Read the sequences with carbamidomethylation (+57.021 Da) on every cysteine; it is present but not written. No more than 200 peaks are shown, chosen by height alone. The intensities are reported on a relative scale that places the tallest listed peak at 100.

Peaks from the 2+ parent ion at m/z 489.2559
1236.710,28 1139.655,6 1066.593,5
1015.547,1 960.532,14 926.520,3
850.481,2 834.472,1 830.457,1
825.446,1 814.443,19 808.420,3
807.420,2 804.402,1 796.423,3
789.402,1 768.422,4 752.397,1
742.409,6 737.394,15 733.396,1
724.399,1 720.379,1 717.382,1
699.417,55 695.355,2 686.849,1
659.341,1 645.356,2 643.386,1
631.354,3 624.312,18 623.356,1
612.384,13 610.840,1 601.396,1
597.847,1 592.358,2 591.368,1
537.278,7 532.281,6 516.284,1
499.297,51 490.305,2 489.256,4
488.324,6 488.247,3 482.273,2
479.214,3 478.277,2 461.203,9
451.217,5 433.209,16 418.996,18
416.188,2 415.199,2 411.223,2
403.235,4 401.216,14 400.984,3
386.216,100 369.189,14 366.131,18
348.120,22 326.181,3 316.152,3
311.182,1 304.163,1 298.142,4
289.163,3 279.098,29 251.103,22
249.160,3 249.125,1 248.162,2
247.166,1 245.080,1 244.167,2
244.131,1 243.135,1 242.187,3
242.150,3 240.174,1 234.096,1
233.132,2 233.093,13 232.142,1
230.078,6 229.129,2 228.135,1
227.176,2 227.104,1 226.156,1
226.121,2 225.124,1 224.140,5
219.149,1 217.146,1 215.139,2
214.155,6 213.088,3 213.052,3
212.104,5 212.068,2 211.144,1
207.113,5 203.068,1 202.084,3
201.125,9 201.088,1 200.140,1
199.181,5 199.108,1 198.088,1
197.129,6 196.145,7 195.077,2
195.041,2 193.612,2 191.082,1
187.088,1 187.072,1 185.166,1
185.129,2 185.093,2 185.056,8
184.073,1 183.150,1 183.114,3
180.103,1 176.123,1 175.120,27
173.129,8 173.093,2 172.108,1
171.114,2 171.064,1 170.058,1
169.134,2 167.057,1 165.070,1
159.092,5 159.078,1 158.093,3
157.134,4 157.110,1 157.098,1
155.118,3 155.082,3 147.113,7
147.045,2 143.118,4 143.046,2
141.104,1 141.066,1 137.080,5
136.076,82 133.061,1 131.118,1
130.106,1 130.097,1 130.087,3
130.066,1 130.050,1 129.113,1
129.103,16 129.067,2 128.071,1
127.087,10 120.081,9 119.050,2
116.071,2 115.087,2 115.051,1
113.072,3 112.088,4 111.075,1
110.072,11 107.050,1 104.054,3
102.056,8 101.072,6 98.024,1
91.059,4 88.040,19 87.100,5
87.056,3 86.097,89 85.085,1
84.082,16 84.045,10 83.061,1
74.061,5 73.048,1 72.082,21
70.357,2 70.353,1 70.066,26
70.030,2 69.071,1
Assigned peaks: y1 (175.120), y2 (232.142), y3 (289.163), y4 (386.216), y4++ (193.612), y5 (499.297), y6 (612.384), y7 (699.417), y8 (814.443), b2 (279.098), b3 (366.131), b4 (479.214), y1-H2O (157.110), y1-NH3 (158.093), y4-NH3 (369.189), y5-NH3 (482.273), b3-H2O (348.120), b4-H2O (461.203), a2 (251.103), a4 (451.217), precursor++ (489.256), int GG-CO (87.056), int GG (115.051), int PG-CO (127.087), int PG (155.082), int SI-CO (173.129), int SI-H2O (183.114), int IP-CO (183.150), int DS-H2O (185.056), int II-CO (199.181), int SI (201.125), int DS (203.068), int IP (211.144), int PGG (212.104), int II (227.176), int DSI-H2O (298.142), int DSI (316.152), imm. P (70.066), imm. L/I (86.097), imm. D (88.040), imm. R-NH3 (112.088), imm. R (129.113), imm. Y (136.076), imm. L/I M+1 (87.100), imm. Y M+1 (137.080), y1 M+1 (176.123)
Best match: YDSIIPGGR
P(correct): 99%
Also possible: n/a
Modified residues: none
Formula: C43H68N12O14
Monoisotopic mass: 976.4978 Da
Precursor mass error: -0.6 ppm
Matched intensity: 58%
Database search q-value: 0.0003
Order taken from the database: none

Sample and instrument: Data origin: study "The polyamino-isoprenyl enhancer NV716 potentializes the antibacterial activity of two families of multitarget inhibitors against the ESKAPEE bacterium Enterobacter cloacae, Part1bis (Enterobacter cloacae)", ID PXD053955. The sample derives from Enterobacter cloacae. Sample details: strain: ATCC 23355; material: cell lysate; extract: streptavidin enrichment of click-labelled proteins. Proteins were subjected to digestion with trypsin. The instrument was Q Exactive Plus. Processing: isotope clusters collapsed and converted to charge 1; other peaks left as measured.